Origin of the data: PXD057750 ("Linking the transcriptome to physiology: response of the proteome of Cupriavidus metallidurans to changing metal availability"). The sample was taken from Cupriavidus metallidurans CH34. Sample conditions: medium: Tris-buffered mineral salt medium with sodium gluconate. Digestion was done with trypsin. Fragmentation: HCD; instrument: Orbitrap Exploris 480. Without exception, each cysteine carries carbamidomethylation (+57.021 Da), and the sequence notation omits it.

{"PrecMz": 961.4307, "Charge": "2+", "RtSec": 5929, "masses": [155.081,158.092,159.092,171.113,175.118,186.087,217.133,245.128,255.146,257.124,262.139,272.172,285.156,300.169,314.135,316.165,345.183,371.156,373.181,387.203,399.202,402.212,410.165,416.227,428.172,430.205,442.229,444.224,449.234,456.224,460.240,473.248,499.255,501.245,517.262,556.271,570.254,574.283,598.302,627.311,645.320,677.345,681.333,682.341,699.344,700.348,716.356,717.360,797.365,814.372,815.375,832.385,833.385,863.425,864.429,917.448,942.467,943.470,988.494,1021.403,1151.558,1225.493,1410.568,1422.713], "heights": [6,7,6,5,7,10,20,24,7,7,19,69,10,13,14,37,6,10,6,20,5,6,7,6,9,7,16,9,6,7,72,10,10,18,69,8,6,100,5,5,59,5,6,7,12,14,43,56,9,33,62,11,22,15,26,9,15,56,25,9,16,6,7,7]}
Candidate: NAVNLGQGFPDFDCDPR, high
Mods: only the fixed ones; Mass error: +2.3 ppm; Explained intensity: 13%; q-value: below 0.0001; Source protein: Methionine aminotransferase, PLP-dependent (ybdL, Q1LPR4); Taxon: Cupriavidus metallidurans; Measured neutral mass: 1920.847 Da; Residues whose order the peaks leave open: N1-A2, G6-Q7, G8-F9, P10-C14
Matched peaks:
| m/z | ion |
|---|---|
| 272.17 | y2 |
| 387.20 | y3 |
| 186.09 | b2 |
| 285.16 | b3 |
| 1021.40 | y8 |
| 158.09 | a2 |
| 255.15 | y2-NH3 |
| 175.12 | y1 |
| 1410.57 | y12 |
| 1225.49 | y10 |
| 399.20 | b4 |